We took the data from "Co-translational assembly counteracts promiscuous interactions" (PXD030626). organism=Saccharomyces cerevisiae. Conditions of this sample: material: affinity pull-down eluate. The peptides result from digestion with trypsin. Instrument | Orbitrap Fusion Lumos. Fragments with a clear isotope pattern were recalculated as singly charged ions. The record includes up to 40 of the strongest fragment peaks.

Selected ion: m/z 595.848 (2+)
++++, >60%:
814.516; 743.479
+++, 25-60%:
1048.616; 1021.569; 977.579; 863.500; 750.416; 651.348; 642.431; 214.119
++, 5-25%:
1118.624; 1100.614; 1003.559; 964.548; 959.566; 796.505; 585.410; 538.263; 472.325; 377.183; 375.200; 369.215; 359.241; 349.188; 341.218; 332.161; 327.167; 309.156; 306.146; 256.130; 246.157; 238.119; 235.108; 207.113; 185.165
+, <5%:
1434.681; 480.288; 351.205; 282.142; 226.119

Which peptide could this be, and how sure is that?
AAAYATGLLIAR
Estimated confidence: 99%

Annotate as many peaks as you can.
814.516 (y8), 743.479 (y7), 977.579 (y9), 642.431 (y6), 214.119 (b3), 1048.616 (y10), 207.113 (internal AY-CO), 796.505 (y8-H2O), 235.108 (internal AY), 472.325 (y4), 349.188 (a4), 306.146 (internal AAY), 377.183 (b4), 585.410 (y5), 359.241 (y3), 959.566 (y9-H2O), 246.157 (y2), 480.288 (y9-H2O(2+))

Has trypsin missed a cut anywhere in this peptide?
Missed sites: 0.

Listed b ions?
b3 and b4.